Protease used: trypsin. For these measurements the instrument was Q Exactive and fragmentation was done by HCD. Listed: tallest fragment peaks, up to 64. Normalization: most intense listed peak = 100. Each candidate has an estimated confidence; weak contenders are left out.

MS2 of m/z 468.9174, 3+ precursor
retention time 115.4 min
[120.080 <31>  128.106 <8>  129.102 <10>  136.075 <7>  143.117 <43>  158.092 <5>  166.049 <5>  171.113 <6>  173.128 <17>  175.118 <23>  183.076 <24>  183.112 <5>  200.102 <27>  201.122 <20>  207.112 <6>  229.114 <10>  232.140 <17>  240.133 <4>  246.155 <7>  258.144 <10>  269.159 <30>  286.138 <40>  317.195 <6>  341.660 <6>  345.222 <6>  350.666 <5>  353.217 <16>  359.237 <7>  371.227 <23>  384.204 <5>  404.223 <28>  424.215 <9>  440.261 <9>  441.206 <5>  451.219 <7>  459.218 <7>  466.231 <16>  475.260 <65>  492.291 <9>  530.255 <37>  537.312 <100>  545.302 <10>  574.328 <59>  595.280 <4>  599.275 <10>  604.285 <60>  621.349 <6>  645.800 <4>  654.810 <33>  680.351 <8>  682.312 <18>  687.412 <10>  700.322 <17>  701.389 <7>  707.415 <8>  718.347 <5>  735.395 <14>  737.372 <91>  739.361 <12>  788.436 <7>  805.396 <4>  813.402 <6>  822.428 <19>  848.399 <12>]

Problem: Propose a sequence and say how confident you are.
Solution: [+57.0215]-ISSNASTIVASAAR [85%]

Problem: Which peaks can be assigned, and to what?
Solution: 143.117 [a1]; 158.092 [y1-NH3]; 171.113 [b1]; 175.118 [y1]; 240.133 [b2-H2O]; 246.155 [y2]; 258.144 [b2]; 317.195 [y3]; 371.227 [int. IVAS]; 404.223 [y4]; 441.206 [b4-H2O]; 459.218 [b4]; 475.260 [y5]; 530.255 [b5]; 574.328 [y6]; 599.275 [b6-H2O]; 687.412 [y7]; 700.322 [b7-H2O]; 813.402 [b8-H2O]

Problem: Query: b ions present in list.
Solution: b1, b2, b4 and b5.

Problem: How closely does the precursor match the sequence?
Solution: theoretical_mz=468.9196; error=-4.6 ppm.